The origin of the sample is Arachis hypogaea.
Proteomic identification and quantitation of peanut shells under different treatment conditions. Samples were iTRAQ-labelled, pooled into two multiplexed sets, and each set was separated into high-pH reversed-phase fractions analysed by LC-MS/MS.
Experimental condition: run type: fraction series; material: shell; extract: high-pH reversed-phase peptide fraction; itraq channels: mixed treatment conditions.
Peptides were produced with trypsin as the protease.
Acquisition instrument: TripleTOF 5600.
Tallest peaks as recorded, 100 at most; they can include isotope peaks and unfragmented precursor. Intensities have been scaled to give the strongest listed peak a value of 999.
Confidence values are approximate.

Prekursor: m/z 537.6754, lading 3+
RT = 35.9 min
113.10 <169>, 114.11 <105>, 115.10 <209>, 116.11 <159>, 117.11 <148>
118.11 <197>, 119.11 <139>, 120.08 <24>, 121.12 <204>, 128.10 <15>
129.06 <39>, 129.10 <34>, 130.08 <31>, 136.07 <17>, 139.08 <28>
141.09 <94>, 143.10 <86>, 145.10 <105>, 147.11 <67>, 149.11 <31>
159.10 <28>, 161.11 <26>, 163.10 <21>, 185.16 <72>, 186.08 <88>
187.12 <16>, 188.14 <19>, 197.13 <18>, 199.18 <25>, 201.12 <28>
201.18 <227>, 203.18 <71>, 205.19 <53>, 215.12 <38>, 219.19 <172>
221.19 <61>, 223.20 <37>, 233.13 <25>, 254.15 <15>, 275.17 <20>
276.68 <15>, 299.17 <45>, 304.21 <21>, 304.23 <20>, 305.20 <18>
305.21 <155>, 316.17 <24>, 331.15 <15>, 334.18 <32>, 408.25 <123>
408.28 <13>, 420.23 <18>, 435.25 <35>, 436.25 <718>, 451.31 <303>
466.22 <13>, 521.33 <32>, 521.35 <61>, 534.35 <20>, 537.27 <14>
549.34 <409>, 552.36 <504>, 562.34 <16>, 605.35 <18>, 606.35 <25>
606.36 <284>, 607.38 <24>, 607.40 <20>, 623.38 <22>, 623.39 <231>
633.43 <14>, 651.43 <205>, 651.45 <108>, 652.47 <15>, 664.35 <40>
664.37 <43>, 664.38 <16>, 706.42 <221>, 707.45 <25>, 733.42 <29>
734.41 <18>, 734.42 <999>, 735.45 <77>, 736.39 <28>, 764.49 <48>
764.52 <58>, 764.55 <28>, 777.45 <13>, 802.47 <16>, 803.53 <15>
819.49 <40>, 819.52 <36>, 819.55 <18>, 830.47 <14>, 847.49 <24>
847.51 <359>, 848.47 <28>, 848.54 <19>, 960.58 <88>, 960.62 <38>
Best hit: (itraq8)-MLGQILVTK(itraq8)
Assignment confidence: almost certain
Not ruled out: none
Modified residues: an iTRAQ 8-plex tag on the N-terminus and an iTRAQ 8-plex tag on K9
Monoisotopic mass: 1610.0051 Da
Error: -0.4 ppm
Share of listed intensity explained: 67%
Marked peaks: 734.42 (b4+), 436.25 (b1+), 552.36 (y2+), 549.34 (b2+), 847.51 (b5+), 451.31 (y1+), 606.36 (b3+), 706.42 (a4+), 115.10 (tag reporter), 651.43 (y3+), 121.12 (tag reporter), 118.11 (tag reporter), 113.10 (tag reporter), 116.11 (tag reporter), 305.21 (whole tag), 117.11 (tag reporter), 119.11 (tag reporter), 408.25 (a1+), 114.11 (tag reporter), 960.58 (b6+), 521.35 (a2+), 764.52 (y4+), 299.17 (int(LGQ)), 201.12 (int(VT)), 534.35 (y2-H2O+), 276.68 (y2++), 830.47 (b5-NH3+)